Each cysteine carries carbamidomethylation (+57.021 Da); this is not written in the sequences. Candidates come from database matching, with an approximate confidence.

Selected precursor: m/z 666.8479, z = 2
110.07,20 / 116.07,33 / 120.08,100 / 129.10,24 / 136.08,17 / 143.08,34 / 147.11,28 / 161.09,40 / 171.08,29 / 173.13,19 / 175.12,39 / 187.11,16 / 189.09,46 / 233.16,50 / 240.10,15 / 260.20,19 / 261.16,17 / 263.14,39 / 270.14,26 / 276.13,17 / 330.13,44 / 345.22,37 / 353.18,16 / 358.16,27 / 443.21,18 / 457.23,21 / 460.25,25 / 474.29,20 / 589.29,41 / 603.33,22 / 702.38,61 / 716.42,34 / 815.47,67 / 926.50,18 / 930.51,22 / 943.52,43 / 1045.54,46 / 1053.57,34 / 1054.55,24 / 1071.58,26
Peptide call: STVDDVIEDVIK (very strong, 99%)
Modifications: none; Formula: C57H97N13O23; Calculated monoisotopic mass: 1331.6820 Da; Matched intensity: 37%; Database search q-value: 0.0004; Order not shown by the fragments: S1-T2, D5-V6, D9-V10
Fragment annotation: y1 = 147.11 | y2 = 260.20 | y4 = 474.29 | y5 = 603.33 | y6 = 716.42 | y8 = 930.51 | y9 = 1045.54 | b2 = 189.09 | y1-H2O = 129.10 | b2-H2O = 171.08 | b3-H2O = 270.14 | a2 = 161.09 | internal VDD = 330.13 | internal IED = 358.16 | internal DDVI = 443.21 | internal DVIE = 457.23

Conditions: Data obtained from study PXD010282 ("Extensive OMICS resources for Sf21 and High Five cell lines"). The study's record names Spodoptera frugiperda and Trichoplusia ni. Sample details: strain: Sf21; material: cells; extract: tryptic peptides, high pH reversed-phase prefractionated; method: MaxQuant Andromeda peak list, HCD FTMS. The enzyme used for digestion was trypsin. Processing: isotope clusters collapsed and converted to charge 1; other peaks left as measured.